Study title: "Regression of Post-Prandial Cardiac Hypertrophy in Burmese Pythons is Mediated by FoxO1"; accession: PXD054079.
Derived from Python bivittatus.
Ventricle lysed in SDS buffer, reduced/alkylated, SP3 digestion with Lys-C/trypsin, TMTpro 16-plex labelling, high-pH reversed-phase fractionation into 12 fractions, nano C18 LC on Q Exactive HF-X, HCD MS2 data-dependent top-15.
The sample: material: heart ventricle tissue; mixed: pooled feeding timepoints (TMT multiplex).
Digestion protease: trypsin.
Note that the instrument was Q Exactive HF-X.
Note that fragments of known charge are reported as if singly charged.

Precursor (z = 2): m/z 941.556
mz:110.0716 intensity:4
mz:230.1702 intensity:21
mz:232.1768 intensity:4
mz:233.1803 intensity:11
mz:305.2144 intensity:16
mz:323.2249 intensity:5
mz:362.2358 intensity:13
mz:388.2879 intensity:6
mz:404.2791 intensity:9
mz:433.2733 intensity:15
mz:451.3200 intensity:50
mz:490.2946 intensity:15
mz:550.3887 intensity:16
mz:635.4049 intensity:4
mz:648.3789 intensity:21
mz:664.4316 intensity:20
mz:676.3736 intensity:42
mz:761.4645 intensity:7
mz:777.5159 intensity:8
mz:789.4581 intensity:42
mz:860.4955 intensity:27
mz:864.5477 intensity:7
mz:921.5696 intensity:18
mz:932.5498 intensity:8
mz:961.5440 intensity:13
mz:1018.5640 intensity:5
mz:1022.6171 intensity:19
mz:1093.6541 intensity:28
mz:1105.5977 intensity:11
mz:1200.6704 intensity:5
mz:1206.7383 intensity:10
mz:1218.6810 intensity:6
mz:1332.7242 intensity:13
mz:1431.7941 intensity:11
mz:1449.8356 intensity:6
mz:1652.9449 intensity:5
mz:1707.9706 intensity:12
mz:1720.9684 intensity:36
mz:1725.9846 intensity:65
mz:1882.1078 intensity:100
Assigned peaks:
y_1	451.3200
y_2	550.3887
y_3	664.4316
y_4	777.5159
y_5	864.5477
y_6	921.5696
y_7	1022.6171
y_8	1093.6541
y_9	1206.7383
y_11	1449.8356
b_1	362.2358
b_2	433.2733
b_3	490.2946
b_4	676.3736
b_5	789.4581
b_6	860.4955
b_7	961.5440
b_8	1018.5640
b_9	1105.5977
b_10	1218.6810
b_11	1332.7242
b_12	1431.7941
b_10-H2O	1200.6704
a_4	648.3789
a_5	761.4645
precursor-H2O 2+	932.5498
precursor	1882.1078
intact tag	305.2144
Rank 1: (tmtpro)-GAGWIATGSLNVK(tmtpro) (99%)
Modified residues: a TMTpro tag on the N-terminus and a TMTpro tag on K13 | Calculated mass: 1881.0969 Da | Share of listed intensity explained: 75% | Bonds covered: 12 of 12 | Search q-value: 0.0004 | Source protein: Nebulin-related-anchoring protein (NRAP, A0A9F2R2M4) | Position in protein: 346-358 | Taxon: Python bivittatus | Neutral mass: 1881.097 Da